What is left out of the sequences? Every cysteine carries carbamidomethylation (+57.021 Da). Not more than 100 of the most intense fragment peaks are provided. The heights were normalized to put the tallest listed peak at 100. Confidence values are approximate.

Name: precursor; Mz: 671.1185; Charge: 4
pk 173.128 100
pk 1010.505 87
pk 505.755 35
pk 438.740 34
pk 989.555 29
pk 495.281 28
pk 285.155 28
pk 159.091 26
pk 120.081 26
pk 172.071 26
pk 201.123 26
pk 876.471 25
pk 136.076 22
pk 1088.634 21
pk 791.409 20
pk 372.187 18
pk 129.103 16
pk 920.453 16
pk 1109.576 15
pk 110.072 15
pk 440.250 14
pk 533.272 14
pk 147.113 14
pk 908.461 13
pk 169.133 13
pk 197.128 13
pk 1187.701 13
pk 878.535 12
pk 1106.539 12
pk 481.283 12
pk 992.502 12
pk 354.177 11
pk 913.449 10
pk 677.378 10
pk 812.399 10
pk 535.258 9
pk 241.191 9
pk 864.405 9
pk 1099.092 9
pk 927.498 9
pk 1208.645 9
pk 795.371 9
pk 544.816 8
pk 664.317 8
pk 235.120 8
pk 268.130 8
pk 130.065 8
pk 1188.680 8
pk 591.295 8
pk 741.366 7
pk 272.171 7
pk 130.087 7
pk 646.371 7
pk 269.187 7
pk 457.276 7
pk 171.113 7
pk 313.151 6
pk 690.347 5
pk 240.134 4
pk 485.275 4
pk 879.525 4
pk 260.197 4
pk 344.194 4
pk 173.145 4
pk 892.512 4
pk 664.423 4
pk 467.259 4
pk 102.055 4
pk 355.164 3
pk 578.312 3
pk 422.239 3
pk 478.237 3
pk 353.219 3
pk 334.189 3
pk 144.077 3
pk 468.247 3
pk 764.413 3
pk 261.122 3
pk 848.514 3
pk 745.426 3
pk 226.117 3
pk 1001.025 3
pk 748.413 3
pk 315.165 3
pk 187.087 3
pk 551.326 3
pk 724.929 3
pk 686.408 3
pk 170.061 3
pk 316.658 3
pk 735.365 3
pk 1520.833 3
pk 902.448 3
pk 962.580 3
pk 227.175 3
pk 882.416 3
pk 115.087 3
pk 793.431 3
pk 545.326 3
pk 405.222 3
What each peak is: 173.128 [a2], 1010.505 [y9], 505.755 [y9(2+)], 285.155 [int(LNG)], 159.091 [W immonium], 120.081 [F immonium], 172.071 [int(NG)], 201.123 [b2], 372.187 [b4], 129.103 [y1-18], 1109.576 [y10], 110.072 [H immonium], 533.272 [y4], 147.113 [y1], 169.133 [int(PV-28)], 197.128 [int(PV)], 992.502 [y9-18], 354.177 [b4-18], 913.449 [y8], 677.378 [int(PVFPHV)], 812.399 [y7], 1099.092 [y20(2+)], 927.498 [y17(2+)], 1208.645 [y11], 795.371 [y7-17], 664.317 [int(PTAAHW)], 235.120 [int(PH)], 741.366 [y6], 130.087 [y1-17], 457.276 [a5], 171.113 [int(GL)], 485.275 [b5], 344.194 [a4], 467.259 [b5-18], 102.055 [E immonium], 355.164 [b4-17], 478.237 [int(PTAAH)], 334.189 [int(PHV)], 144.077 [int(NG-28)], 468.247 [b5-17], 1001.025 [y18(2+)], 315.165 [b3], 1520.833 [y14], 405.222 [int(PHVA)]
First choice: SLNGLPVFPHVAQIVVPTAAHWAEK
Probability: 0.99
Alternatives: -
Modifications: none | Calculated monoisotopic mass: 2680.4489 Da | Mass error: -1.5 ppm | Intensity explained: 59% | Backbone bonds with an ion: 15 of 24 | Residues the ladder does not order: S1-L2, P6-V7, P9-V11, A12-I14, A20-H21, W22-E24

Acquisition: The sample was digested using trypsin. The instrument used was Q Exactive.